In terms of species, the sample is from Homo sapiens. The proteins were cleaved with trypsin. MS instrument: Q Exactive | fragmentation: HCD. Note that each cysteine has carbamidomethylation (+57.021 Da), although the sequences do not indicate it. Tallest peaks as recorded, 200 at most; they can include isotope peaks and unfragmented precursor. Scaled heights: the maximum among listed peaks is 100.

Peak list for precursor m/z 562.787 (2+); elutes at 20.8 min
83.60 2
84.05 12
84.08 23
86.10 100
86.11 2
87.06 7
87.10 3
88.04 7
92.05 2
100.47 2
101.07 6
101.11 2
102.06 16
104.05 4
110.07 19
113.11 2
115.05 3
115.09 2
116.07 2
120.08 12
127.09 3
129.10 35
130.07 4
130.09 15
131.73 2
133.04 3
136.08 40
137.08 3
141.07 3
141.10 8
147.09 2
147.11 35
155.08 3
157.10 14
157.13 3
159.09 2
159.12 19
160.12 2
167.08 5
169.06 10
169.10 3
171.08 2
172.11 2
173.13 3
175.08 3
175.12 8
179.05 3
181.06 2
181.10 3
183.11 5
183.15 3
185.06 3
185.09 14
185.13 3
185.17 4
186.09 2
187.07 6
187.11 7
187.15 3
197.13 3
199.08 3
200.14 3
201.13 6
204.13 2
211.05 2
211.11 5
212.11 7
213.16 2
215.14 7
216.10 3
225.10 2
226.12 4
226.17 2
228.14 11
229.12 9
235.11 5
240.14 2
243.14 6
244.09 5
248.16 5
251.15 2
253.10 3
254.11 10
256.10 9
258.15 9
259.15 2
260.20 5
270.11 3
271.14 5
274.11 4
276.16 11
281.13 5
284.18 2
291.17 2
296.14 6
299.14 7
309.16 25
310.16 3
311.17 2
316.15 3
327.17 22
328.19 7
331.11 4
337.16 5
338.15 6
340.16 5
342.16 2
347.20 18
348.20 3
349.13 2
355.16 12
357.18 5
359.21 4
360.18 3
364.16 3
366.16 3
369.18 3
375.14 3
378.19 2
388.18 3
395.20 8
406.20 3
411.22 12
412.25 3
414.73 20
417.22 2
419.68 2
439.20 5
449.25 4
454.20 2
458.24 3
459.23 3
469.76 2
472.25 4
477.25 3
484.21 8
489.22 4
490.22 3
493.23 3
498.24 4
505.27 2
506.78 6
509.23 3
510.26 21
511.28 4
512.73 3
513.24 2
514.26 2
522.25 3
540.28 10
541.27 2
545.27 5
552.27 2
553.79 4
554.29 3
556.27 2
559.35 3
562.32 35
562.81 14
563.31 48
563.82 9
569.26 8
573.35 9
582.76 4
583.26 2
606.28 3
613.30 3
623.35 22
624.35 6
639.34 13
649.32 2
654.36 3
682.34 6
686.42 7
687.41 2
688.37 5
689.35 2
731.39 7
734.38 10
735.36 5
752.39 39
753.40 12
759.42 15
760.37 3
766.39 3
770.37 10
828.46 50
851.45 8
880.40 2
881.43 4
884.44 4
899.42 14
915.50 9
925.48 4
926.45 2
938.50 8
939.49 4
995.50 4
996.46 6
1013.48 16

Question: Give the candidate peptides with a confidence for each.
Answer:
#1 EGSVELYAEK	99%

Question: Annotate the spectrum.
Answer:
147.11	y1+
276.16	y2+
347.20	y3+
510.26	y4+
623.35	y5+
752.39	y6+
851.45	y7+
938.50	y8+
469.76	y8++
995.50	y9+
187.07	b2+
274.11	b3+
129.10	y1-H2O+
130.09	y1-NH3+
258.15	y2-H2O+
493.23	y4-NH3+
734.38	y6-H2O+
735.36	y6-NH3+
417.22	y7-H2O++
169.06	b2-H2O+
256.10	b3-H2O+
355.16	b4-H2O+
484.21	b5-H2O+
760.37	b7-H2O+
102.06	a1+
553.79	precursor-H2O++
316.15	internal-SVE
348.20	internal-LYA
364.16	internal-YAE
406.20	internal-ELY
505.27	internal-VELY
84.05	Imm-E-H2O
84.08	Imm-K-NH3
86.10	Imm-L/I
101.11	Imm-K
136.08	Imm-Y
87.10	Imm-L/I 13C
137.08	Imm-Y 13C
554.29	precursor-H2O++ 13C
624.35	y5+ 13C
753.40	y6+ 13C

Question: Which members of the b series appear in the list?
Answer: b2 and b3.

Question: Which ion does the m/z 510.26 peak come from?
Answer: Ion: y4+. m/z: 510.26. Corresponds to the last 4 residues (YAEK), charge 1+.

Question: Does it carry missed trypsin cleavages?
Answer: Missed sites: 0.

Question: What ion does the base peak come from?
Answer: m/z 86.10 is labelled Imm-L/I, which refers to the immonium ion of leucine or isoleucine.